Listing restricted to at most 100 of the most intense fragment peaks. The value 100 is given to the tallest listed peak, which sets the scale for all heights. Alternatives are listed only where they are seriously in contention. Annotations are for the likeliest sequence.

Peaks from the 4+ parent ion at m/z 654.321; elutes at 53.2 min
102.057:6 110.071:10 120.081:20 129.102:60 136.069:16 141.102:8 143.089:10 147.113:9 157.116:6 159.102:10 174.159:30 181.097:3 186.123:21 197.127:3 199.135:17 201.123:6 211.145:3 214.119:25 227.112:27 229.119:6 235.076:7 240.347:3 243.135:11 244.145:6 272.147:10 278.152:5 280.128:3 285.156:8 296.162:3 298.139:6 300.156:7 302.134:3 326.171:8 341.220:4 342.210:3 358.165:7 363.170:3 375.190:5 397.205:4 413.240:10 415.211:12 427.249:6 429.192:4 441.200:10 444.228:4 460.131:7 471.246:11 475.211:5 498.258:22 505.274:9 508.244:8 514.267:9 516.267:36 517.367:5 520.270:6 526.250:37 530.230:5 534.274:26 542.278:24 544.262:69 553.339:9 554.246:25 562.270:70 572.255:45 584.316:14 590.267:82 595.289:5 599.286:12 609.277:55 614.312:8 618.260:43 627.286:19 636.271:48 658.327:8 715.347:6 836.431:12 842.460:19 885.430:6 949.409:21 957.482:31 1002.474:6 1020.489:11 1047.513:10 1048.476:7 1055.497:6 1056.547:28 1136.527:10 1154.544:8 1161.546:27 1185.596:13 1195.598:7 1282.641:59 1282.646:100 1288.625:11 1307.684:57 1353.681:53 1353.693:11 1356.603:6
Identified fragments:
147.113 y1
278.152 y2
415.211 y3
842.460 y7
957.482 y8
1056.547 y9
1185.596 y10
1282.646 y11
1353.681 y12
235.076 b2
363.170 b3
949.409 b9
475.211 b9^2
1048.476 b10
715.347 b14^2
129.102 y1-H2O
526.250 y4-NH3
520.270 y9-NH3^2
1020.489 a10
280.128 APE-H2O internal
285.156 NVA internal
298.139 APE internal
302.134 SVD internal
326.171 PEV internal
341.220 VLQ internal
397.205 VAPE internal
441.200 PEVD internal
444.228 KPMS internal
530.230 PMSVD internal
102.057 Imm-E
110.071 Imm-H
Likeliest peptide: SM(ox)KPMSVDGVNVAPEVDSVLQHMK 70%; or SMKPM(ox)SVDGVNVAPEVDSVLQHMK 25%
Localization is not certain.

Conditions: Enzymatic digestion was performed using trypsin.